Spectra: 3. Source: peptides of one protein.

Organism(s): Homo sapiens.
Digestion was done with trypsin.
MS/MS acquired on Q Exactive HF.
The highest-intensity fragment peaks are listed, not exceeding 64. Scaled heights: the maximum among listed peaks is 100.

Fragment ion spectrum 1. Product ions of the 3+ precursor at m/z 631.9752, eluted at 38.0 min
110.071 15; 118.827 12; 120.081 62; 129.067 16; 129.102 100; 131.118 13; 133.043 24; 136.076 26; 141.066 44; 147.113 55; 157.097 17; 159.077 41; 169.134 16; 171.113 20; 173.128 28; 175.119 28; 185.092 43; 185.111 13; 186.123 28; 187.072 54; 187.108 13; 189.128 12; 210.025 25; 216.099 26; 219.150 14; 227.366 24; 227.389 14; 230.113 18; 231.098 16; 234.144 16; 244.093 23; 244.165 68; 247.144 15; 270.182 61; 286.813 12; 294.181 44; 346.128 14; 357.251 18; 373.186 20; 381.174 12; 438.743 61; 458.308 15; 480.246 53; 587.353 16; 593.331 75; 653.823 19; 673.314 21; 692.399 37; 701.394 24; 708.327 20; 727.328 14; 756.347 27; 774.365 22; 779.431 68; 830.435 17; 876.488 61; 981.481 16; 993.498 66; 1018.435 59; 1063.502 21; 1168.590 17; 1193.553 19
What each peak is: y1-H2O 129.102 | y5 593.331 | y7 779.431 | Imm-F 120.081 | internal-VIG 270.182 | y8 876.488 | y8^2+ 438.743 | b9 1018.435 | y1 147.113 | y4 480.246 | y2 294.181 | y6 692.399 | b2 186.123 | b7-H2O 756.347 | b7 774.365 | b6 673.314 | internal-TED 346.128
Assignment: GKTQEETEDPSVIGEFK
ID confidence: confident, 99%

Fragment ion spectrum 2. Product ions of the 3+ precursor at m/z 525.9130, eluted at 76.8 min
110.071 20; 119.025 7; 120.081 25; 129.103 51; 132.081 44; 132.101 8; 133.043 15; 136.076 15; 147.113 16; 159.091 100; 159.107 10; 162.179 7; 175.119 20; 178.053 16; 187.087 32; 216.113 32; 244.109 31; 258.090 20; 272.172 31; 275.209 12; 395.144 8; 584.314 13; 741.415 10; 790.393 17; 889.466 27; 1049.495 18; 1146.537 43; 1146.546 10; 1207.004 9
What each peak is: Imm-W 159.091 | y1-H2O 129.103 | a2 216.113 | b2 244.109 | y8 889.466 | y9 1049.495 | y7 790.393 | y1 147.113 | Imm-C(cam) 133.043 | y2 275.209 | y10 1146.546
Assignment: GWWPC[+57.0215]VAEEGEKK
ID confidence: confident, 99%

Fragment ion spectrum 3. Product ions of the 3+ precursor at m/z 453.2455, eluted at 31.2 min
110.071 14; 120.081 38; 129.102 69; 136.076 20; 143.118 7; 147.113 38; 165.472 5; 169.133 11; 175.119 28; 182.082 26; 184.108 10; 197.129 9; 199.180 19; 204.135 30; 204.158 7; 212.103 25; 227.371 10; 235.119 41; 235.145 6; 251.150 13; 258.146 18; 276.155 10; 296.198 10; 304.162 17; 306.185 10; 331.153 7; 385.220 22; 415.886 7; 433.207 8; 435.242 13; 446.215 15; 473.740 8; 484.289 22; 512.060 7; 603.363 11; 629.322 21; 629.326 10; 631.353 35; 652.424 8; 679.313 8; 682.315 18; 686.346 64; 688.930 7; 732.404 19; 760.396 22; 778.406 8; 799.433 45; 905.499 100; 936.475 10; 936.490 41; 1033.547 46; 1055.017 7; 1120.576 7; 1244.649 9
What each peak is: y6 686.346 | y9 1033.547 | y7 799.433 | y8 936.490 | y1 175.119 | y2 304.162 | internal-PNPH 446.215 | Imm-H 110.071 | y5 629.326 | y11 1244.649 | y3 433.207
Assignment: IPNPHLGPVEER
ID confidence: confident, 99%

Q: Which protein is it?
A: Dysferlin (DYSF, O75923).